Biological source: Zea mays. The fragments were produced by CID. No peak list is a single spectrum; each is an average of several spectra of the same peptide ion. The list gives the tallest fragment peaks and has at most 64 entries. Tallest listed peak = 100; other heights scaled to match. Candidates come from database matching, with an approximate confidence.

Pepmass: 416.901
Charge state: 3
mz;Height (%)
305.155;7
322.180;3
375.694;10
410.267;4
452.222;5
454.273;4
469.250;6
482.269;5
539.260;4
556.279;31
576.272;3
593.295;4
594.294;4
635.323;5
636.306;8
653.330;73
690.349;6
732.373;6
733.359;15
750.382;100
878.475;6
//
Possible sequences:
1) WALKPPSFFR (prob. 99%)
Modifications: none
Formula: C63H89N15O12
Calculated mass: 1247.6815 Da
Bond coverage: 6 of 9
Residues the ladder does not order: W1-L3, F9-R10
Assigned peaks: y6 = 750.382; y5 = 653.330; y4 = 556.279; y6-NH3 = 733.359; y6²⁺ = 375.694; y5-NH3 = 636.306; y2-NH3 = 305.155; y6-H2O = 732.373; y7 = 878.475; y3 = 469.250; b4-NH3 = 482.269; y5-H2O = 635.323; y3-NH3 = 452.222; int(ALKP) = 410.267; y2 = 322.180; int(PPSFF) = 576.272